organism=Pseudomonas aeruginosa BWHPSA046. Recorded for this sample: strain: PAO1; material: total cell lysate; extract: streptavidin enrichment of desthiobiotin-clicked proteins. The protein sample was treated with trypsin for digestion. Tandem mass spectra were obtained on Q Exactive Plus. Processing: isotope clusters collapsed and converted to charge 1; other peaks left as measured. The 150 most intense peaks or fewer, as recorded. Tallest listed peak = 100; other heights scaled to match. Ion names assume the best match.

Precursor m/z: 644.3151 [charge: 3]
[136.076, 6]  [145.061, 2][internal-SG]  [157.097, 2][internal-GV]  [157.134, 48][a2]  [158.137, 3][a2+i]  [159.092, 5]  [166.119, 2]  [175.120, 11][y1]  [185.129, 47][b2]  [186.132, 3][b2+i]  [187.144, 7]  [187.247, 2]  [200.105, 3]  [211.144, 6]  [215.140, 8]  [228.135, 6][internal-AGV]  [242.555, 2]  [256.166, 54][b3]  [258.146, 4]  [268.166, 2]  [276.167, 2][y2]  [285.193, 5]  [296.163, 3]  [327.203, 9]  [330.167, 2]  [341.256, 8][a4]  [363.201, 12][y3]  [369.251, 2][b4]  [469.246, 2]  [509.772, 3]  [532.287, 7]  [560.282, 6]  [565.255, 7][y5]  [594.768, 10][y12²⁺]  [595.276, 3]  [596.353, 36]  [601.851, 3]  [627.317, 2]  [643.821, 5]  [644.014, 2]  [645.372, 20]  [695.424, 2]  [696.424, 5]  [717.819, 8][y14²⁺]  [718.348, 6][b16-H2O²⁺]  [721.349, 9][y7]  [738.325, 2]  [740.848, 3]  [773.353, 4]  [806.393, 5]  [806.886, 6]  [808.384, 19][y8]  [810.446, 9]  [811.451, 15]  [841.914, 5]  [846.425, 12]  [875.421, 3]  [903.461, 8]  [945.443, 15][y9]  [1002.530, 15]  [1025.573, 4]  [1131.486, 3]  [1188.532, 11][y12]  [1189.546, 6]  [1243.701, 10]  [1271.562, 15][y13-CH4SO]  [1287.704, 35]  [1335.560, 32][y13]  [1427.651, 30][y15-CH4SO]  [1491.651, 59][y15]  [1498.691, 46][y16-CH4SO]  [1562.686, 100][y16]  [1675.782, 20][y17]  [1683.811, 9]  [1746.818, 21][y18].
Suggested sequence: ALAIAGVM(ox)GGEHSGVSDSTR
Certainty: 0.99
Chemical formula: C78H131N25O30S
Monoisotopic mass: 1929.9214 Da
Share of listed intensity explained: 66%
Backbone bonds with an ion: 14 of 19
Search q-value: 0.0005
Protein's organism: Pseudomonas aeruginosa
Order not fixed by the main ion series: A1-L2, G9-E11, G14-V15, S16-D17